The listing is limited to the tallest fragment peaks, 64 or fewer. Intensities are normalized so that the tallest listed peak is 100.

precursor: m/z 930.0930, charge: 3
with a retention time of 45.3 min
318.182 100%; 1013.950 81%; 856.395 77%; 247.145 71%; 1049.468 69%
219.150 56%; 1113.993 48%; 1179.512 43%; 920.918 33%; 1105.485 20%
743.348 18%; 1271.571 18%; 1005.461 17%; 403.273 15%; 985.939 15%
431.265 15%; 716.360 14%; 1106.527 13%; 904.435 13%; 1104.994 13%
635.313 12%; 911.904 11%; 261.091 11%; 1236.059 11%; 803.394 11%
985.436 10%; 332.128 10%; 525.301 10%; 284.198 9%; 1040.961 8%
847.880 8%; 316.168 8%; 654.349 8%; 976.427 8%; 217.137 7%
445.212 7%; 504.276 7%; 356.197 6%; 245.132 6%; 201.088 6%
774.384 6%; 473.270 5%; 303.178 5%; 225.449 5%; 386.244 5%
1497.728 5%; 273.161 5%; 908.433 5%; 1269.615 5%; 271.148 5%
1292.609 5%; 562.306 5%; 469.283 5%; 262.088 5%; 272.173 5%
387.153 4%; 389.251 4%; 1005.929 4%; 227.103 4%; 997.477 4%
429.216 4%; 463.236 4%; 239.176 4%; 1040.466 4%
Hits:
* FVALMEAGEEPESEAAMAAAEEH(cam)RR | 70%
Precursor neutral mass: 2787.257 Da
Labelled peaks:
b3: 318.182
y18 2+: 1013.950
y15 2+: 856.395
b2: 247.145
y19 2+: 1049.468
a2: 219.150
y20 2+: 1113.993
y21 2+: 1179.512
y16 2+: 920.918
y20-NH3 2+: 1105.485
y13 2+: 743.348
y23 2+: 1271.571
a4: 403.273
y17 2+ iso1: 985.939
b4: 431.265
y20-H2O 2+: 1104.994
y11 2+: 635.313
y16-H2O 2+: 911.904
ME internal: 261.091
y22 2+: 1236.059
y17 2+: 985.436
MEA internal: 332.128
y3: 525.301
VAL internal: 284.198
y19-NH3 2+: 1040.961
y15-NH3 2+: 847.880
ALM internal: 316.168
y4: 654.349
y17-H2O 2+: 976.427
LM-CO internal: 217.137
ALME internal: 445.212
LM internal: 245.132
EA internal: 201.088
y7-NH3: 908.433
y11: 1269.615
b5: 562.306
EAGE internal: 387.153
EP internal: 227.103
y7 2+: 463.236
y19-H2O 2+: 1040.466

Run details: The specimen is from Streptomyces peucetius subsp. caesius. Digestion: trypsin. Recorded with HCD fragmentation (instrument: Q Exactive HF).